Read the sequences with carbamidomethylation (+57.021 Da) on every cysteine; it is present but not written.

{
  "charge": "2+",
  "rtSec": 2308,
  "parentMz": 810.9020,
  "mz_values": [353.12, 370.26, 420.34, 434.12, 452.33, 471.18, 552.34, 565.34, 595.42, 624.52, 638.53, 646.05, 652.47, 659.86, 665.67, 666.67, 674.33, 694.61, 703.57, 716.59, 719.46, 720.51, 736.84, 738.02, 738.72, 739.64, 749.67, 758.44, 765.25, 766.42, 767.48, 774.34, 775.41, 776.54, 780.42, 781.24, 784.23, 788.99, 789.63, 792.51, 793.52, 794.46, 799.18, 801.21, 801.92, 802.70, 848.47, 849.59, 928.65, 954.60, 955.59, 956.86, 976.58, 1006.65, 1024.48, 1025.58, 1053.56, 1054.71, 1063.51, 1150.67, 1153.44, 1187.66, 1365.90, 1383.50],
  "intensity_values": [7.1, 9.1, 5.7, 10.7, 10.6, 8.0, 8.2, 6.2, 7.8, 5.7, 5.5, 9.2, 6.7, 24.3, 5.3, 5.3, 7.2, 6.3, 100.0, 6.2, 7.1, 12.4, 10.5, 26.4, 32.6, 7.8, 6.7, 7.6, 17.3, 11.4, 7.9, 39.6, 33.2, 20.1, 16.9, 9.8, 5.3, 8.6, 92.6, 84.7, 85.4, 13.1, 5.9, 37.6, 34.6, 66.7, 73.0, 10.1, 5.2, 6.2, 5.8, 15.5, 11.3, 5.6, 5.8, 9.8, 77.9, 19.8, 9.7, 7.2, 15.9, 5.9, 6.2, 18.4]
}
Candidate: CICK[Label:13C(6)]PGFQLASDGR[Label:13C(6)] [almost certain]
Modified residues: a heavy SILAC label on K4 and a heavy SILAC label on R14
Elemental formula: C55[13C]12H109N21O21S2
Bonds covered: 6 of 13
Species: Mus musculus
Order taken from the database: C1-I2, P5-Q8, L9-S11, G13-R14
Assigned peaks: 353.12 = y3+ | 624.52 = y6+ | 1053.56 = y10+ | 1187.66 = y11+ | 674.33 = y12++ | 434.12 = b3+ | 1383.50 = b12+ | 801.92 = precursor-H2O++ | 1054.71 = y10+ M+1

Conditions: Biological source: Mus musculus. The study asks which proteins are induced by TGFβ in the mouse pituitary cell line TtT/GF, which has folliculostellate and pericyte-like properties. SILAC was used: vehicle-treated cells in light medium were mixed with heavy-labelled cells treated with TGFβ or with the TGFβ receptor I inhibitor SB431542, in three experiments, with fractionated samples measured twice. Experimental condition: strain: TtT/GF; material: cultured cells; silac mix: vehicle (light) and TGFβ (heavy); fraction: fraction 22. Digestion of the proteins employed trypsin. MS instrument: LTQ Orbitrap. Low-resolution MS/MS; allow 0.5 m/z on fragment masses.